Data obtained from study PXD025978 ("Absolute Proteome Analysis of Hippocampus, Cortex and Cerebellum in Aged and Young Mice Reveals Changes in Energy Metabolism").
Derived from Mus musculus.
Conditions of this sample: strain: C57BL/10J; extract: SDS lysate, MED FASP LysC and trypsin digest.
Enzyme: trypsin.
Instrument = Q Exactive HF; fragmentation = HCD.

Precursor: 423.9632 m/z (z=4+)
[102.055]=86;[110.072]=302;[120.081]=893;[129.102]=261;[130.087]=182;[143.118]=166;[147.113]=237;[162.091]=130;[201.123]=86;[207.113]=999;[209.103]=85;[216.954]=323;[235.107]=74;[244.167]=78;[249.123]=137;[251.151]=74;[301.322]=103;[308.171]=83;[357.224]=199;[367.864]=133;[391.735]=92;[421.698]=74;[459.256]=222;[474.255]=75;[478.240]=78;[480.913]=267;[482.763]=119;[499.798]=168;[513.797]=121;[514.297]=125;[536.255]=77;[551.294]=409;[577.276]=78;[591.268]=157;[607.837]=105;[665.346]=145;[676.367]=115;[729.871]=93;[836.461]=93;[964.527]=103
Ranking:
1. SFEDIHQYREQIK | 99%
PTMs: none
Formula: C75H113N21O24
Mass error: -1.8 ppm
Intensity explained: 61%
Bond coverage: 7 of 12
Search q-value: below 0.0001
Order not fixed by the main ion series: S1-F2, Y8-I12
Interpreted peaks:
imm E	102.055
imm H	110.072
imm F	120.081
y1-18	129.102
y1-17	130.087
y1	147.113
a2	207.113
b2	235.107
int IH	251.151
y8(3+)	367.864
y7-17(2+)	474.255
y7(2+)	482.763
y8(2+)	551.294
int QYRE	577.276
y9(2+)	607.837
y10(2+)	665.346
y11(2+)	729.871
y6	836.461
y7	964.527